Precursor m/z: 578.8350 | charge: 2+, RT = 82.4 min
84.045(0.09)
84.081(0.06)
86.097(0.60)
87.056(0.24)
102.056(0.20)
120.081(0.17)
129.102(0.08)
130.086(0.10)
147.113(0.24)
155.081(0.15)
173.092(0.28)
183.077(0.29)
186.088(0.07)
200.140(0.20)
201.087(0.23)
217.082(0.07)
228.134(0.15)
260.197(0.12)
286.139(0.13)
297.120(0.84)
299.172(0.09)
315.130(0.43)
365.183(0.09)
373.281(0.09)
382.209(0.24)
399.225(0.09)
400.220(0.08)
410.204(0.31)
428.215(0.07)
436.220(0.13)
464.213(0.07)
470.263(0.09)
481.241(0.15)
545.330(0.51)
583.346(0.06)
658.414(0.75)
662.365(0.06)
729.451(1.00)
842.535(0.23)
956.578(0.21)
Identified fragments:
imm(E-H2O): 84.05
imm(K-NH3): 84.08
imm(L/I): 86.10
imm(N): 87.06
a(1): 102.06
y(1)-H2O: 129.10
y(1)-NH3: 130.09
y(1): 147.11
a(2): 173.09
b(2)-H2O: 183.08
internal-AN: 186.09
internal-NL-CO: 200.14
b(2): 201.09
internal-NL: 228.13
y(2): 260.20
internal-LGD: 286.14
b(3)-H2O: 297.12
internal-ANL: 299.17
b(3): 315.13
y(3): 373.28
internal-LGDL: 399.23
a(4): 400.22
b(4)-H2O: 410.20
b(4): 428.22
b(5)-H2O: 481.24
y(5): 545.33
y(6): 658.41
y(7): 729.45
y(8): 842.54
y(9): 956.58
Likeliest peptide: EANLALGDLIK 80%; alternatively EANLALGDIIK 20%

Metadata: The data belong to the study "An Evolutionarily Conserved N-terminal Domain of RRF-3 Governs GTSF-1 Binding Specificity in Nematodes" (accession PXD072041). Species listed for the study: Caenorhabditis briggsae and Pristionchus pacificus. Conditions of this sample: material: whole animals (gravid adults); genotype: wild type; treatment: IgG control (rabbit IgG); time: adult; extract: immunoprecipitation. The enzyme used for digestion was trypsin. Instrument: Q Exactive Plus, HCD.